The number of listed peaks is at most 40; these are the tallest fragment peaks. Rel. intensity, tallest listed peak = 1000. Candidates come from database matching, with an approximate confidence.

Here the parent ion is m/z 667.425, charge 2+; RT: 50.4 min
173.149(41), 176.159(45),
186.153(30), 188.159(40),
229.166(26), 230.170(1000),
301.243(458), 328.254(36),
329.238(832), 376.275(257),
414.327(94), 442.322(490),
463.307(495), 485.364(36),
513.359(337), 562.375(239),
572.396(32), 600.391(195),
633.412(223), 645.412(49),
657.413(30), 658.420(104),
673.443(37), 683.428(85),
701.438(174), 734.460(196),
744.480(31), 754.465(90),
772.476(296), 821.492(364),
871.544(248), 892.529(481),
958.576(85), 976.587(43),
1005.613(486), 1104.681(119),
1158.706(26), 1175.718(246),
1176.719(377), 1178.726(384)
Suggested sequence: [+229.1629]-VIASTAVSK[+229.1629] (99%)
Formula: C54[13C]8H110N12[15N]2O17 | Monoisotopic mass: 1332.8382 Da | Intensity explained: 83% | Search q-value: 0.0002
Identified fragments:
230.170 tag ion
329.238 b1
463.307 y2
442.322 b2
1005.613 y8
892.529 y7
301.243 a1
821.492 y6
513.359 b3
772.476 b6
376.275 y1
871.544 b7
562.375 y3
633.412 y4
734.460 y5
600.391 b4
701.438 b5
658.420 parent-H2O++
414.327 a2
754.465 b6-H2O
683.428 b5-H2O
958.576 b8
673.443 a5
485.364 a3
572.396 a4
744.480 a6

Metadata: Sampled organism(s): Drosophila melanogaster. Sample conditions: run type: fraction series; strain: w1118; material: thorax (skeletal muscle), male; mixed conditions: age 1 week and 8 weeks; fraction: 5. Proteolysis: trypsin. The mass spectrometer used was Orbitrap Fusion, with HCD as the fragmentation method.